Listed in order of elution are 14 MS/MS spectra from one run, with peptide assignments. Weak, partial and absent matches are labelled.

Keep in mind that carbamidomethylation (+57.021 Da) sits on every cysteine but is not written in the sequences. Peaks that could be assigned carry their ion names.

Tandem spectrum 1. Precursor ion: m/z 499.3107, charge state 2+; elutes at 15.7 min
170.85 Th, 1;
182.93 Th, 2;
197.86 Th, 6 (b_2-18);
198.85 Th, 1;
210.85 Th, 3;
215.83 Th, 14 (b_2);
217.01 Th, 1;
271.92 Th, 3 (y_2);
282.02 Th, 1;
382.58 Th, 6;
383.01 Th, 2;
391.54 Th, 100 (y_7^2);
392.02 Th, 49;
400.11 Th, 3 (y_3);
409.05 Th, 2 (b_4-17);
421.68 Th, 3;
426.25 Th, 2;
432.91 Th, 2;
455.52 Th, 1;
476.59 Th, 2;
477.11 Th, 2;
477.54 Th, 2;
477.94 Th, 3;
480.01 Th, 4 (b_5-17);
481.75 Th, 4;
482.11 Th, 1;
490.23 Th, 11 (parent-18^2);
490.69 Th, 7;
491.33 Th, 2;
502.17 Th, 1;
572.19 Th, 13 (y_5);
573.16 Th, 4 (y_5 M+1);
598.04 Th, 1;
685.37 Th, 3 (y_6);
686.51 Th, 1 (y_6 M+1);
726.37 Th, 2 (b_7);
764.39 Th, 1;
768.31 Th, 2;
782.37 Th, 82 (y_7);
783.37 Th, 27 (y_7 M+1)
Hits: {"SKPLATKPR": "99%"}

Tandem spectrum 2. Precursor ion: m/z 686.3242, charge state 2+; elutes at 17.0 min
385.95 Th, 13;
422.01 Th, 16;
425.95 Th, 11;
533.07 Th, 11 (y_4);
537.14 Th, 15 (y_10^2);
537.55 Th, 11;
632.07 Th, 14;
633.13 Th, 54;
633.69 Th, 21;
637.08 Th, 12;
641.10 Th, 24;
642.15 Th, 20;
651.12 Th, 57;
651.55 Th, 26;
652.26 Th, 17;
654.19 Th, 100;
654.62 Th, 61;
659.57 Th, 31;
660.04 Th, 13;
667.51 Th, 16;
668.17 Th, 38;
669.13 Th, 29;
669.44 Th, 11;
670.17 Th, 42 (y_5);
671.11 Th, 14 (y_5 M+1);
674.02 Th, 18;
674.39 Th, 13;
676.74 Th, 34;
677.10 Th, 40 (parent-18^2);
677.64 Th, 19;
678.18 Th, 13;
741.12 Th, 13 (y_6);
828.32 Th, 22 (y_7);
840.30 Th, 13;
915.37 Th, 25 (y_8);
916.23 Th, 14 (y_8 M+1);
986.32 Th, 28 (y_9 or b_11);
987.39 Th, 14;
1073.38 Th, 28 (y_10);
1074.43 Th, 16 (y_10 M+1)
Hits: {"GGAISASSAHM[Oxidation]NPR": "99%"}

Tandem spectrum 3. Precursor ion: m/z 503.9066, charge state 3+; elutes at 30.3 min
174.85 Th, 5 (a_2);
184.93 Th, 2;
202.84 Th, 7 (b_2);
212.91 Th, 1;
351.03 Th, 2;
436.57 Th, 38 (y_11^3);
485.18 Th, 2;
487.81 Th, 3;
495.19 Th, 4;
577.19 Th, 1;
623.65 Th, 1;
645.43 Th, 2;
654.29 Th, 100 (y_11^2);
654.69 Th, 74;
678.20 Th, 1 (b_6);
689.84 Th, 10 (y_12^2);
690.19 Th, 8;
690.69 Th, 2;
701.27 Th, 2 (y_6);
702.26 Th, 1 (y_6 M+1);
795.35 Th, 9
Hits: {"MAPYTNMPDDVKK": "90%"}

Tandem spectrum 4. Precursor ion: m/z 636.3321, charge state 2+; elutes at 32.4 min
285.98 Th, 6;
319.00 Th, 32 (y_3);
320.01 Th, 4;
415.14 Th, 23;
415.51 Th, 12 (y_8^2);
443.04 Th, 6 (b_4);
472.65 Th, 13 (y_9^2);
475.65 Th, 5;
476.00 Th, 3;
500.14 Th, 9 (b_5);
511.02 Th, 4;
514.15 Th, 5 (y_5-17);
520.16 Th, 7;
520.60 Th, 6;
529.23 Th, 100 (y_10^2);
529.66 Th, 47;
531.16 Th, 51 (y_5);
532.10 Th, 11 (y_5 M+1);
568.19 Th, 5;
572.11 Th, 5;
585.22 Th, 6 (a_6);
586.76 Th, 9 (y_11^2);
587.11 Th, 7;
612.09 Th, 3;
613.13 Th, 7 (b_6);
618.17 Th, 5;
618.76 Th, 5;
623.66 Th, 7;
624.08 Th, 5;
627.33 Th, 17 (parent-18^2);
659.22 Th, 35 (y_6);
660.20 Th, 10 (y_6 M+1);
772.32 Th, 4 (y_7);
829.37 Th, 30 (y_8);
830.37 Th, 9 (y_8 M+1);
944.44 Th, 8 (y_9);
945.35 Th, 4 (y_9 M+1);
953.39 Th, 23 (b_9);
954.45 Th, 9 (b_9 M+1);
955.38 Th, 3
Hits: {"VDIDGIKPDGSR": "50%", "VDIDGLKPDGSR": "50%"}

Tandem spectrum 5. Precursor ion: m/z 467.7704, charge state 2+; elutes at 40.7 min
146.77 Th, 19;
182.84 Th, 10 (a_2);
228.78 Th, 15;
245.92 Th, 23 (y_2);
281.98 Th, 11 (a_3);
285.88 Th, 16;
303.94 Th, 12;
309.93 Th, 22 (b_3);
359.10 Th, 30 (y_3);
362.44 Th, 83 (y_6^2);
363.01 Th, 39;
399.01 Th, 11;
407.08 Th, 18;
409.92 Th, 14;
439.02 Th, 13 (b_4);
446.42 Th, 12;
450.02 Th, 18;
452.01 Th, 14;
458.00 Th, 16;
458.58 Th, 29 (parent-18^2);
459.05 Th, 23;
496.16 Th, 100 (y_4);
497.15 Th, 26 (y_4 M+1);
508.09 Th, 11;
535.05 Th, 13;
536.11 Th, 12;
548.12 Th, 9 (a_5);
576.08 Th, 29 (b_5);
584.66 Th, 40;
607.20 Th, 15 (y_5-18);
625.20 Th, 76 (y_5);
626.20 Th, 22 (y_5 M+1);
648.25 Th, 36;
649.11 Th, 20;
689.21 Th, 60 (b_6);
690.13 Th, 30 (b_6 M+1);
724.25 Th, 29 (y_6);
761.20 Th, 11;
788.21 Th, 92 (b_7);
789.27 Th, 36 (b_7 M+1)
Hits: {"[Gln->pyro-Glu]-QVVEHLVK": "99%"}

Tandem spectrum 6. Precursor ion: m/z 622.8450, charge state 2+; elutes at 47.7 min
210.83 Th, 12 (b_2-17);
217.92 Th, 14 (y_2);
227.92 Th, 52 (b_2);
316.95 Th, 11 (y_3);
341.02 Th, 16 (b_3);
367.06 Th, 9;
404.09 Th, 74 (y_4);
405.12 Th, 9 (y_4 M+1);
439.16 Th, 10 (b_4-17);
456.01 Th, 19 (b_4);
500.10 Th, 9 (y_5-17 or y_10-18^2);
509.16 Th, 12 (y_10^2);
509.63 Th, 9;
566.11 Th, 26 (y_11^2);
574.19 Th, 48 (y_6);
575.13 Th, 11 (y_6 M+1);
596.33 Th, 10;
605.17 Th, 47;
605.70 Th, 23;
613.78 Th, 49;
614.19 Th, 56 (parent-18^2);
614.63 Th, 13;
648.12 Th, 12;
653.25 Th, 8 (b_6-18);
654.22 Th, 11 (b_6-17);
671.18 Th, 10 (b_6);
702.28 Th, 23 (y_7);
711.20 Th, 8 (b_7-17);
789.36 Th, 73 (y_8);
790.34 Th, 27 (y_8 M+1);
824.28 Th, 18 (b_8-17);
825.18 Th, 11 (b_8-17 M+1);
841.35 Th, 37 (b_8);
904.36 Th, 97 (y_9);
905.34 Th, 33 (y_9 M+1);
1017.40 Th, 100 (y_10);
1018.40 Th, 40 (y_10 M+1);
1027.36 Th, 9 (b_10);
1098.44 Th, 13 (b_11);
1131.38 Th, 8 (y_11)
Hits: {"LNLDSQGISVAK": "99%"}

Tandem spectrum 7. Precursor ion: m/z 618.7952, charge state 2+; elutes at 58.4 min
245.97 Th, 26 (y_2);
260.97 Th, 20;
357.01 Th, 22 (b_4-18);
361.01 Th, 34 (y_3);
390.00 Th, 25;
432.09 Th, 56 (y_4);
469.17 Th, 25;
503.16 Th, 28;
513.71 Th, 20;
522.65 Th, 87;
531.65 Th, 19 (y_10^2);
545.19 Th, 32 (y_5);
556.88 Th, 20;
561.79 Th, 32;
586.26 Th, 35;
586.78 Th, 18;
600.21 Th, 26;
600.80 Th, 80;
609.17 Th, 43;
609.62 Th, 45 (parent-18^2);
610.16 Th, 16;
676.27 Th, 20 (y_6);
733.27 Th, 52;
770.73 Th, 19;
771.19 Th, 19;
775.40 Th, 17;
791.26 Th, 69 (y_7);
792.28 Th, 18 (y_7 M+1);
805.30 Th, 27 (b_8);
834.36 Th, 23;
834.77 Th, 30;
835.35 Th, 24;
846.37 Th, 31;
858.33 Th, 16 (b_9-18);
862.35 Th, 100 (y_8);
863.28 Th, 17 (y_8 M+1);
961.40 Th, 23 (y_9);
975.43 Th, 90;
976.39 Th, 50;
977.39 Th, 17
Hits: {"SSTVADMLADAR": "99%"}

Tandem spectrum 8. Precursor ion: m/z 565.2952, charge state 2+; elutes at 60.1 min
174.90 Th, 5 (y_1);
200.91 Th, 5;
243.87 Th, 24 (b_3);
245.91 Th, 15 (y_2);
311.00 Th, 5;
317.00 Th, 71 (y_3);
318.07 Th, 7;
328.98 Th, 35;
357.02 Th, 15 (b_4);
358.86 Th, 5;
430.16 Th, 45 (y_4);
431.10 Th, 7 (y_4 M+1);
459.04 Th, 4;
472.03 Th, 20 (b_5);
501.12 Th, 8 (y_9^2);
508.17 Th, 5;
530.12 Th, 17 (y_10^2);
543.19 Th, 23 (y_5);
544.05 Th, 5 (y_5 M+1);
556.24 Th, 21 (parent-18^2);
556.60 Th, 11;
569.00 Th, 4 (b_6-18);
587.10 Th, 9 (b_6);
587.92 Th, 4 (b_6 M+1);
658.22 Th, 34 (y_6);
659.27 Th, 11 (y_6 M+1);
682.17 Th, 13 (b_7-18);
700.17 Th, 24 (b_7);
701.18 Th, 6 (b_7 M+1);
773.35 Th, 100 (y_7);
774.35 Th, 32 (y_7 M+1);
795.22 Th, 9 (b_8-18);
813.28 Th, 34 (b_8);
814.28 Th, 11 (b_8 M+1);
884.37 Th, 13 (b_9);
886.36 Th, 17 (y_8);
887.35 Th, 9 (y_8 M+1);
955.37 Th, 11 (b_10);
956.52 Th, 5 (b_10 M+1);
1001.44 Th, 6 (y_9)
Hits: {"AGDIDDLIAAR": "99%"}

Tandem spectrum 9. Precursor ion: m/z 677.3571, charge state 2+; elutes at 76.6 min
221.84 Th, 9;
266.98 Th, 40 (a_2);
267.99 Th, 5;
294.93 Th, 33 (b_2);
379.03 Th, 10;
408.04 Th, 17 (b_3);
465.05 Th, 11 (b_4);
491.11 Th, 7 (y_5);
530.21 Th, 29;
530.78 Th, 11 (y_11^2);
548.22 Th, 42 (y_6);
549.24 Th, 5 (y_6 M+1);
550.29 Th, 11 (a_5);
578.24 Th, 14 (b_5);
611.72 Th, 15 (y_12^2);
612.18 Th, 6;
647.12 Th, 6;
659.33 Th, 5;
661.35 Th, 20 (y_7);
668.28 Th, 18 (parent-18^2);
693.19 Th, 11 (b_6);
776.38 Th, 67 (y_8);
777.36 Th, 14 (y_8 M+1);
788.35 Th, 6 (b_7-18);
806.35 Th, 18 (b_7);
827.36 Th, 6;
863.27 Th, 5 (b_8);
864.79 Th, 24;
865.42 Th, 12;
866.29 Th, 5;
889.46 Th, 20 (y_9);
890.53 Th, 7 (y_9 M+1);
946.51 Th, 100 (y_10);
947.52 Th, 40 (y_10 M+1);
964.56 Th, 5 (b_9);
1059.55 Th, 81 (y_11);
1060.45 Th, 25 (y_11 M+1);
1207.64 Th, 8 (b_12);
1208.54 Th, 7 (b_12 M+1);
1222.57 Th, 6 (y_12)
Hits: {"MYLGLDLGTSGVK": "99%"}

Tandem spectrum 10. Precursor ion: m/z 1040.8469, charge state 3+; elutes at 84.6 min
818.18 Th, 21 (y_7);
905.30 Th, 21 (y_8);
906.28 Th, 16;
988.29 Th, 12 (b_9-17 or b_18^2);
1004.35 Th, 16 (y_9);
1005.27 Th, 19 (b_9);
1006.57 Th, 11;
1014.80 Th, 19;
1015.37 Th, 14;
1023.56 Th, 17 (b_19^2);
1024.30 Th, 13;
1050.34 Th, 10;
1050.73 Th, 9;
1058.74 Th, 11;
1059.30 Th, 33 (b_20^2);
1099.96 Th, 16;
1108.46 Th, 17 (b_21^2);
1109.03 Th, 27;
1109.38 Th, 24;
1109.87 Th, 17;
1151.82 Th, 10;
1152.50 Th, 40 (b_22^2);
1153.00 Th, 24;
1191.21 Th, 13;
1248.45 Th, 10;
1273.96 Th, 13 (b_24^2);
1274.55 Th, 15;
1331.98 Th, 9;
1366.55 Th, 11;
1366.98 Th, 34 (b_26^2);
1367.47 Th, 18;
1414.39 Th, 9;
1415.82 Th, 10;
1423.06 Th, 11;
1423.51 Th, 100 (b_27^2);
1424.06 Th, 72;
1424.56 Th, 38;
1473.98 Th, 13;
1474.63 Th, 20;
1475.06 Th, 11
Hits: {"HQVATPANWNQGEDVIITAAVSNEDAITR": "90%"}

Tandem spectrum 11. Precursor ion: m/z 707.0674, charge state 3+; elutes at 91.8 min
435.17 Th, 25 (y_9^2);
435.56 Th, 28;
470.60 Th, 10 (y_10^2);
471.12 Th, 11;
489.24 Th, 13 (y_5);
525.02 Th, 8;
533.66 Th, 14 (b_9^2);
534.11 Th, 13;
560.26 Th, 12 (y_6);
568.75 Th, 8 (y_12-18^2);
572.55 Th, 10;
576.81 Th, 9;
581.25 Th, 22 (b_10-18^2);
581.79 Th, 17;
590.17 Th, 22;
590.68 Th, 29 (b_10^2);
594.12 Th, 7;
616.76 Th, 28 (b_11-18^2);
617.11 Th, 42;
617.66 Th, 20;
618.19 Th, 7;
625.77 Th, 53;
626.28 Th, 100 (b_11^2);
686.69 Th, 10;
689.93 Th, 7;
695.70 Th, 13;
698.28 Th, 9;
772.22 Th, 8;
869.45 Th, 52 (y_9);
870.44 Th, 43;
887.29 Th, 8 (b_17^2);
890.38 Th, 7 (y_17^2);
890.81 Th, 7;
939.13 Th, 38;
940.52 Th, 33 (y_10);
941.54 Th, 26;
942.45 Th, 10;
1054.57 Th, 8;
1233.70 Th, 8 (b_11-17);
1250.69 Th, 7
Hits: {"SRPYLFSNTLAPVIAAASLK": "90%"}

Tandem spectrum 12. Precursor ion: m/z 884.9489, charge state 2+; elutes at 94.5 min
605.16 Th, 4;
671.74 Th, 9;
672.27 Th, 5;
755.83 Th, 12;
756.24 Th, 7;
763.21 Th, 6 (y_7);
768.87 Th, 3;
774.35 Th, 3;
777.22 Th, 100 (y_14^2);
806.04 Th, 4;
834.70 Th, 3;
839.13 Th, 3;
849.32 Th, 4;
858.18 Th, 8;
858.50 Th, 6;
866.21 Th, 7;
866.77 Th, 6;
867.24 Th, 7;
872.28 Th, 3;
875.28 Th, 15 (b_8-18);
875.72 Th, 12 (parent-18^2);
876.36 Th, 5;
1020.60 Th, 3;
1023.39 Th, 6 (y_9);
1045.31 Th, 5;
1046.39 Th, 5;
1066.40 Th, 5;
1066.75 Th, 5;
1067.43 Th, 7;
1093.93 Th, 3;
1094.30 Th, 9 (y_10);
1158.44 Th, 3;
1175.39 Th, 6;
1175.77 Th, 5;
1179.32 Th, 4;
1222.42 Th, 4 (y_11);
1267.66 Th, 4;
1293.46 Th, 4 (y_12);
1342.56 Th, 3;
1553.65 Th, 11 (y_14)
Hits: {"SQPYAQAFLDSMAIVK": "90%"}

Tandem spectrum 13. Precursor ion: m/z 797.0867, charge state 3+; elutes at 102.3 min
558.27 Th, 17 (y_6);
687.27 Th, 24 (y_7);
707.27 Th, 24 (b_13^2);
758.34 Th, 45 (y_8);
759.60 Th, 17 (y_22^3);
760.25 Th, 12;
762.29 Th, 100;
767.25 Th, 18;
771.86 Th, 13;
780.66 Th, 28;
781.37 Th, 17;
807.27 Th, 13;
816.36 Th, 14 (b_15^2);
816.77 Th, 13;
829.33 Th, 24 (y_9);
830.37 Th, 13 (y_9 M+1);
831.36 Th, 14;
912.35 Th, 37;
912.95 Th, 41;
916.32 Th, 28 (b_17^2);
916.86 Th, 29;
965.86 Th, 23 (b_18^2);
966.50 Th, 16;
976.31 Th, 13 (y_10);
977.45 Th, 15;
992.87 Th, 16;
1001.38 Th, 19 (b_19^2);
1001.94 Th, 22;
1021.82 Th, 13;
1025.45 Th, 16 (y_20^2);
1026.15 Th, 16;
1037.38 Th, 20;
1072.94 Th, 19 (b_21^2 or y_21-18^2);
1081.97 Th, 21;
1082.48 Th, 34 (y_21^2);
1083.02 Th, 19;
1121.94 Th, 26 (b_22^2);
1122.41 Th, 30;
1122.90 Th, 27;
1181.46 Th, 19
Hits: {"LLLGEGVEKEETDFAAEVAAAVK": "99%"}

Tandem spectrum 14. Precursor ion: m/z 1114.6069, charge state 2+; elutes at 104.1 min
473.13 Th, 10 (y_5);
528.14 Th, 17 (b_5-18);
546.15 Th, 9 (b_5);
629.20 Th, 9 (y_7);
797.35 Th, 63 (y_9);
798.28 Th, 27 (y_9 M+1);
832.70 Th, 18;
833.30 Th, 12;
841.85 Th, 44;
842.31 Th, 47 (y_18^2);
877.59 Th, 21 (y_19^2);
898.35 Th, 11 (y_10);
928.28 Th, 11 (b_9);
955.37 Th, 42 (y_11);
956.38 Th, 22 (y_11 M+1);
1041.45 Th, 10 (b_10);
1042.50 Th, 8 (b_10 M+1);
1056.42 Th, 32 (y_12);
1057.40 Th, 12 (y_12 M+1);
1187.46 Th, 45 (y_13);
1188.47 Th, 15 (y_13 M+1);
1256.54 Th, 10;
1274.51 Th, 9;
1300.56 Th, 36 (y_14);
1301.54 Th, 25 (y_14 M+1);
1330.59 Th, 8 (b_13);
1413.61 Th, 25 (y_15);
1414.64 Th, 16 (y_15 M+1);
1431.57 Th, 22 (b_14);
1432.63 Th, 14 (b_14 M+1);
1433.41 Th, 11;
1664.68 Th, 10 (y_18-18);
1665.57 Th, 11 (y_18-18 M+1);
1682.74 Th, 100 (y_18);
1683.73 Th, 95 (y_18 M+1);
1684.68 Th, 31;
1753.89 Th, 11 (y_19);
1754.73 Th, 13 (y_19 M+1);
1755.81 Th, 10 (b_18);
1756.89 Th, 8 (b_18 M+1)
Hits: {"LFTLAPGDIIMTGTPAGVGAVAR": "99%"}

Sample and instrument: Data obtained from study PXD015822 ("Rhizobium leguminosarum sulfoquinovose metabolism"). Species sampled: Rhizobium cf. leguminosarum. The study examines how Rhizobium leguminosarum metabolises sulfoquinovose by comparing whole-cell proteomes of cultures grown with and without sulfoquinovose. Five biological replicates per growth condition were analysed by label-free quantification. Experimental condition: material: whole cell lysate; treatment: sulfoquinovose. Enzyme: trypsin. Which instrument and fragmentation? LTQ Orbitrap Elite and CID. Fragment tolerance: 0.5 m/z.